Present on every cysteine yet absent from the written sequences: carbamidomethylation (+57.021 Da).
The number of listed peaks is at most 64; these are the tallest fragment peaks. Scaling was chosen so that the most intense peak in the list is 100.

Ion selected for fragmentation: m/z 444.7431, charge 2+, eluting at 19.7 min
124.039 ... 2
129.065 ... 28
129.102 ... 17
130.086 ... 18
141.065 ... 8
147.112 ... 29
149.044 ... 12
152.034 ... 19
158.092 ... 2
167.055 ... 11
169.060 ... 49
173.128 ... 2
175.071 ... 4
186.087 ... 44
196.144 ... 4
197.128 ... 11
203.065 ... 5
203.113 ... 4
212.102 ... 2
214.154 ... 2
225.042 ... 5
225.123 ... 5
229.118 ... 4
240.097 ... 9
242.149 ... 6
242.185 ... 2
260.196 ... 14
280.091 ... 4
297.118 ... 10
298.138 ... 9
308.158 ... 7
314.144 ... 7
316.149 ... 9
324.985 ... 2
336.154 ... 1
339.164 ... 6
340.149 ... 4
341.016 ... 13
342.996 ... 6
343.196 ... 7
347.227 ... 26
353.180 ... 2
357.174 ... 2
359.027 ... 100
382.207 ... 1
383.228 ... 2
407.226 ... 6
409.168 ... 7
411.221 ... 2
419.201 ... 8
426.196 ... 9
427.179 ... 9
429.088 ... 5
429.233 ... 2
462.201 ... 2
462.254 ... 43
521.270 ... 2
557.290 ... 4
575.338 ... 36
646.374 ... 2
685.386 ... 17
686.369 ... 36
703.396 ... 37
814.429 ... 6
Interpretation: GQQIDSLK (99%)
Chemical formula: C37H65N11O14
From protein: Nucleoporin NIC96 (NIC96, P34077)
Species: Saccharomyces cerevisiae
Neutral mass: 887.472 Da
What each peak is:
147.112 y1
260.196 y2
347.227 y3
462.254 y4
575.338 y5
703.396 y6
186.087 b2
314.144 b3
129.102 y1-H2O
130.086 y1-NH3
242.185 y2-H2O
685.386 y6-H2O
686.369 y6-NH3
343.196 y6-H2O++
814.429 y7-NH3
407.226 y7-H2O++
169.060 b2-NH3
297.118 b3-NH3
158.092 a2
175.071 int DS-CO
203.065 int DS
214.154 int QI-CO
229.118 int ID
242.149 int QI
298.138 int IDS-H2O
316.149 int IDS
357.174 int QID
429.233 int IDSL

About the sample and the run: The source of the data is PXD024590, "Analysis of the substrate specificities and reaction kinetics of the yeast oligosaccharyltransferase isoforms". organism=Saccharomyces cerevisiae. Immunopurified OST complexes (Ost4-1D4 tag) digested by FASP with trypsin; for site occupancy, peptides deglycosylated with EndoH; C18 ZipTip desalting; nanoLC C18 on Q Exactive, HCD data-dependent MS/MS (400–2000 m/z for occupancy, 800–2000 m/z for glycoprofiling). Experimental condition: strain: BY4742 derivative; material: purified oligosaccharyltransferase complex; genotype: OST3 complex only (ost6 deletion, OST3 overexpression, OST4-1D4 tag); extract: tryptic peptides, EndoH deglycosylated. Peptides were produced with trypsin as the protease. The measurements used Q Exactive as the mass spectrometer and HCD for fragmentation.